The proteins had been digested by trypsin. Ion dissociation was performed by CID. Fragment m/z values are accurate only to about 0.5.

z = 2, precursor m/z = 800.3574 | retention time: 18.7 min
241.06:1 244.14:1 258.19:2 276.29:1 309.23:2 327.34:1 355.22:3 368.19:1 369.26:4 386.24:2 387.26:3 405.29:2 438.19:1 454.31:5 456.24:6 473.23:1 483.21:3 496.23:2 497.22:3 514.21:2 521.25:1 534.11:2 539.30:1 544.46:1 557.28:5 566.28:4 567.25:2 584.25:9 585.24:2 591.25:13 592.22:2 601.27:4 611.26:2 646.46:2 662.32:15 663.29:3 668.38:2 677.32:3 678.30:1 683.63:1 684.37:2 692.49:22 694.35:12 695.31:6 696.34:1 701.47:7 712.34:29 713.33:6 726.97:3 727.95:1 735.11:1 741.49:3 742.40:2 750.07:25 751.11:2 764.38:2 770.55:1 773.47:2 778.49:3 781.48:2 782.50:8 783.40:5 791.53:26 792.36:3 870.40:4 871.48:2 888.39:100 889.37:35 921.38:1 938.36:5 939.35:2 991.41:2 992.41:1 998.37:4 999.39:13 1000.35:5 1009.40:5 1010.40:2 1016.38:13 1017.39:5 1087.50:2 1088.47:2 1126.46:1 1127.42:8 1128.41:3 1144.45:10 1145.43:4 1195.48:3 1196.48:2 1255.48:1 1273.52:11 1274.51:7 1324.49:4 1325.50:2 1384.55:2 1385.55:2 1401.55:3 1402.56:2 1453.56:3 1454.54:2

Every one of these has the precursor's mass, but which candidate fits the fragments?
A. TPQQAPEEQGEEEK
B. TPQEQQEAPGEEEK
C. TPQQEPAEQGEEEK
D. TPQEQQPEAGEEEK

D, sequence TPQEQQPEAGEEEK. A count of matched b and y ions gives 14 for A, 19 for B, 16 for C and 22 for D.

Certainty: 99%
Explained peaks: 888.39 y8 | 889.37 y8 13C | 712.34 b6 | 791.53 precursor-H2O 2+ | 750.07 y13 2+ | 692.49 y12-H2O 2+ | 662.32 y6 | 999.39 y9-NH3 | 591.25 y5 | 1016.38 y9 | 694.35 b6-H2O | 1273.52 y11 | 1144.45 y10 | 584.25 b5 | 1127.42 y10-NH3 | 1274.51 y11 13C | 701.47 y12 2+ | 713.33 b6 13C | 456.24 b4 | 1017.39 y9 13C | 938.36 b8 | 1000.35 y9-NH3 13C | 1009.40 b9 | 1145.43 y10 13C | 566.28 b5-H2O | 998.37 y9-H2O | 1324.49 b12 | 870.40 y8-H2O | 1128.41 y10-NH3 13C | 1453.56 b13 | 1401.55 y12 | 663.29 y6 13C | 1195.48 b11 | 534.11 y4 | 592.22 y5 13C | 1325.50 b12 13C | 405.29 y3 | 258.19 y2-H2O | 1454.54 b13 13C | 939.35 b8 13C | 991.41 b9-H2O | 684.37 a6 | 1010.40 b9 13C | 1402.56 y12 13C | 1196.48 b11 13C | 585.24 b5 13C | 871.48 y8-H2O 13C